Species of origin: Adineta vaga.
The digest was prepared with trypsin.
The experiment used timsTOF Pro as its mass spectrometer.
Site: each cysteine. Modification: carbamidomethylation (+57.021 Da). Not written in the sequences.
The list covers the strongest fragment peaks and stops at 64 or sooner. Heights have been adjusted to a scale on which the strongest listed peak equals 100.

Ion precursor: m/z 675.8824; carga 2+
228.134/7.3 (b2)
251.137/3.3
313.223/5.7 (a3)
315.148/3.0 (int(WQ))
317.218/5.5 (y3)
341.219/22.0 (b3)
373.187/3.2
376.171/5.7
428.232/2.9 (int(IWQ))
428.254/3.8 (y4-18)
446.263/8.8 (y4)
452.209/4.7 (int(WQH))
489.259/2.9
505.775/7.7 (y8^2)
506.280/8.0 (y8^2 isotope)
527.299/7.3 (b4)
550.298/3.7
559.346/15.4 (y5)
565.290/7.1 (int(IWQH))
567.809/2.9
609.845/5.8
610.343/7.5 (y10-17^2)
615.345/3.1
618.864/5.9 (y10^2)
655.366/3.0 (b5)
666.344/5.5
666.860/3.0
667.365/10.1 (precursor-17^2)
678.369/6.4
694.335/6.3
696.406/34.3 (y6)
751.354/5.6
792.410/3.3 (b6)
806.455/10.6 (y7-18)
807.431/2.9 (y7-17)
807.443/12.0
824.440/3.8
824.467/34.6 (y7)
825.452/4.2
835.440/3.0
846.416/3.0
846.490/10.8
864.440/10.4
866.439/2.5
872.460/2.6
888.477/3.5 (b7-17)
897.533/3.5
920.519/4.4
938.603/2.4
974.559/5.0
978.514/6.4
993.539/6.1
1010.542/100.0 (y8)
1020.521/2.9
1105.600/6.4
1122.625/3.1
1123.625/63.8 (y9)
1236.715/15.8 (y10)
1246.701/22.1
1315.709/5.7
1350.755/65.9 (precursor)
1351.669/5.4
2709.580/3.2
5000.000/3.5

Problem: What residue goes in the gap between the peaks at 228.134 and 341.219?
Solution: Gap of 113.085 observed, consistent with residue mass 113.084 for leucine or isoleucine (L/I).

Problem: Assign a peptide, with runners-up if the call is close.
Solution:
#1 NLIWQHLEGLK, probability 0.99

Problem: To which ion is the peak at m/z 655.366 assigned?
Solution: At m/z 655.366: b5, corresponding to the first 5 residues (NLIWQ), charge 1+.

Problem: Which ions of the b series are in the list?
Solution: b2, b3, b4, b5 and b6.